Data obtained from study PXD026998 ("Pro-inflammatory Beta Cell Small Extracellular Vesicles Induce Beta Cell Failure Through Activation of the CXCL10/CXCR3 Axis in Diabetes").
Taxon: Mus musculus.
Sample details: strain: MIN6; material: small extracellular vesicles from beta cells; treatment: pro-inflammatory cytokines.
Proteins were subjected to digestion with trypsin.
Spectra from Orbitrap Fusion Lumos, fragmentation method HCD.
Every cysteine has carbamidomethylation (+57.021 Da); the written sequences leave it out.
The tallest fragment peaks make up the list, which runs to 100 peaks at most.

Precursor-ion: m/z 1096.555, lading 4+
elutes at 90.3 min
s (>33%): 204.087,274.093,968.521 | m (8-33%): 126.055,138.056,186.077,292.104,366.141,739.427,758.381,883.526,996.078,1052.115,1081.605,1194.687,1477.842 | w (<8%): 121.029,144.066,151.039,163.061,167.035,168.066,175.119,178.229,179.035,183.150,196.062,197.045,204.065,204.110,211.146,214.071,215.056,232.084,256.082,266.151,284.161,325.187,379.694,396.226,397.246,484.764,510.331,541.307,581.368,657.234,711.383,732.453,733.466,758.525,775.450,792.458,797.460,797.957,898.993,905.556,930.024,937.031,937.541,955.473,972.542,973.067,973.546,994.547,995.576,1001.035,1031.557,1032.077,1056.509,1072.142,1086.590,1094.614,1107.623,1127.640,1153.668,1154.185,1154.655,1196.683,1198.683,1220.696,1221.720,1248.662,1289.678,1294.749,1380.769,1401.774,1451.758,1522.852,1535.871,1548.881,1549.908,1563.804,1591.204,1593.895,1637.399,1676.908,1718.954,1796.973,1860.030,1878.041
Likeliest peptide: IKGTTPTALPFAPVQAPSVILPLPGQSVDR + O-linked sugar of composition HexNAc2Hex2NeuAc2 (+1312.455 Da) (site open)
Reliability: 0.90
Other contenders: none in contention
Ions assigned:
y1 175.119
y7 758.381
y7^2+ 379.694
y9 968.521
y9^2+ 484.764
y10 1081.605
y10^2+ 541.307
y11 1194.687
y13 1380.769
y14 1477.842
y14^2+ 739.427
y15 1548.881
y18^2+ 937.031
y19^2+ 972.542
y21^2+ 1094.614
b9 883.526
b11 1127.640
b12 1198.683
b15 1522.852
b16 1593.895
b16^2+ 797.460
b20^2+ 995.576
b21^2+ 1052.115
b19-NH3 1860.030
b19-H2O^2+ 930.024
ox HexNAc fragment 138.056
ox HexNAc fragment 144.066
ox HexNAc-2H2O 168.066
ox HexNAc-H2O 186.077
ox HexNAc 204.087
ox NeuAc-H2O 274.093
ox NeuAc 292.104
ox HexHexNAc 366.141
ox HexHexNAcNeuAc 657.234
Y0^2+ 1535.871
Y1^2+ 1637.399
int. LP-CO 183.150
int. LP 211.146
int. PSV-H2O 266.151
int. PSV 284.161
int. PVQ 325.187
int. APVQ 396.226
int. PSVI 397.246
int. PSVIL 510.331
b16^2+ M+1 797.957
b20^2+ M+1 996.078